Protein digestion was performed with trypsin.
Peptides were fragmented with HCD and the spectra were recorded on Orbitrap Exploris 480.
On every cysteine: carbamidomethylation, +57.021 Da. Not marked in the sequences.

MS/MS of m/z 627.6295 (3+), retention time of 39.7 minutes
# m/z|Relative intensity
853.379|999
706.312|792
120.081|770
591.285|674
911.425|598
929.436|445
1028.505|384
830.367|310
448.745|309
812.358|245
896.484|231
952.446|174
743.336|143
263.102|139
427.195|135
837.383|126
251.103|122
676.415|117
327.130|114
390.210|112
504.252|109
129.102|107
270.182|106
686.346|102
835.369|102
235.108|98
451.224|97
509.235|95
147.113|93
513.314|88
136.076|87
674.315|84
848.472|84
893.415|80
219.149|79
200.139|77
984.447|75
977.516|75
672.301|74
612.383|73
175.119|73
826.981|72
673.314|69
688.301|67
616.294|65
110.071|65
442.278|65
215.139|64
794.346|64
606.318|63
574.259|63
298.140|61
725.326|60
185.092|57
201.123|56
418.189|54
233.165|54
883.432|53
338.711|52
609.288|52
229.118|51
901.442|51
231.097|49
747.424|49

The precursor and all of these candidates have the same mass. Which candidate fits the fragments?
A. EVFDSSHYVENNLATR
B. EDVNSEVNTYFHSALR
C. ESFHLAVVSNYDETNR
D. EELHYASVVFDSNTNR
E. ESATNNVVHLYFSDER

D
Matched b and y ion counts: 2 for A, 1 for B, 2 for C, 14 for D and 3 for E.

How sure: confident
Fragment annotation:
y1: 175.119
y3: 390.210
y4: 504.252
y5: 591.285
y6: 706.312
y7: 853.379
y7++: 427.195
y8: 952.446
b4: 509.235
b5: 672.301
b6: 743.336
b7: 830.367
b8: 929.436
b9: 1028.505
y5-NH3: 574.259
y6-H2O: 688.301
y7-H2O: 835.369
y7-H2O++: 418.189
b6-H2O: 725.326
b7-H2O: 812.358
b8-H2O: 911.425
a2: 231.097
a8: 901.442
int(YA): 235.108
int(FD): 263.102
immonium H: 110.071
immonium F: 120.081
immonium Y: 136.076